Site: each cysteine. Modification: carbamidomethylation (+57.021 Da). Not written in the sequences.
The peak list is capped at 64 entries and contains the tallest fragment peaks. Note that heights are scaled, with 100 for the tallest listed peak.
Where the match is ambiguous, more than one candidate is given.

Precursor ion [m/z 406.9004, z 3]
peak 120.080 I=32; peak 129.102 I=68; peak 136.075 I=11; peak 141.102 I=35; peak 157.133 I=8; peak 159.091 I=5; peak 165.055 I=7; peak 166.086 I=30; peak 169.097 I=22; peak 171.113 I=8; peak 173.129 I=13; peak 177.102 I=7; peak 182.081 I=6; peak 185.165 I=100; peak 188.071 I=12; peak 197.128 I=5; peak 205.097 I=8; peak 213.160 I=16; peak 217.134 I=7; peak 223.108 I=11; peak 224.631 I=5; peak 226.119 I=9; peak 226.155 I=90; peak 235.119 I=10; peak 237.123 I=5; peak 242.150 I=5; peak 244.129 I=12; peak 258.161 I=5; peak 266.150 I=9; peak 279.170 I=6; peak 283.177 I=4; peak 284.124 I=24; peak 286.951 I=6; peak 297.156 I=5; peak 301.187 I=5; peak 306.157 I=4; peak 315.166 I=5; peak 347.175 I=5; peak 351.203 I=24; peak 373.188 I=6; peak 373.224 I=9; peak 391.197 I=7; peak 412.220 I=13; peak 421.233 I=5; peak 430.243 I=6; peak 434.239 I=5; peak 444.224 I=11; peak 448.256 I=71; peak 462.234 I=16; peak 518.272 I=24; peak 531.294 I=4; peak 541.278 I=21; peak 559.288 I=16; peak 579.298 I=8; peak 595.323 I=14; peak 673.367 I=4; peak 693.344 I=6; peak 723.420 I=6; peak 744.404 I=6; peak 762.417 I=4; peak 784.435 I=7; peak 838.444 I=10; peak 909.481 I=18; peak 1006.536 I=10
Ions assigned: 166.086 y1+ | 223.108 y2+ | 351.203 y3+ | 448.256 y4+ | 224.631 y4++ | 595.323 y5+ | 723.420 y6+ | 838.444 y7+ | 909.481 y8+ | 1006.536 y9+ | 213.160 b2+ | 205.097 y2-H2O+ | 430.243 y4-H2O+ | 185.165 a2+ | 283.177 internal-PKG | 284.124 internal-PAD | 315.166 internal-ADK | 373.224 internal-KFP | 391.197 internal-DKF | 412.220 internal-PADK | 462.234 internal-ADKF | 559.288 internal-PADKF | 120.080 immonium F
Call: VLPADKFPKGF
Chance of being right: 99%
Calculated monoisotopic mass: 1217.6808 Da | Mass error: -1.2 ppm | Matched intensity: 47% | Backbone bonds with an ion: 9 of 10 | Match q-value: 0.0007 | Protein match: Sodium/potassium-transporting ATPase subunit alpha (eat-6, Q27461) | Order taken from the database: V1-L2

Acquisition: The analysed material came from Caenorhabditis elegans. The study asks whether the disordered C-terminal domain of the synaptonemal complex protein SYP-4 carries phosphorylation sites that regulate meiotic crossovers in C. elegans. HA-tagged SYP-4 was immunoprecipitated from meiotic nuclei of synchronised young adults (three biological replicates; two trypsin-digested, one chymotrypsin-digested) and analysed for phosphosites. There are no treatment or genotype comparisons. Sample details: strain: syp-4::ha(ie29); gfp::cosa-1(meIs8); genotype: HA-tagged SYP-4, GFP-tagged COSA-1; material: meiotic nuclei from germline; time: young adult (48 hours after L1); medium: peptone-enriched nematode growth medium with E. coli OP50; treatment: bait: anti-HA antibody (SYP-4::HA); extract: anti-HA immunoprecipitation, in-gel digestion. Cleavage enzyme: chymotrypsin.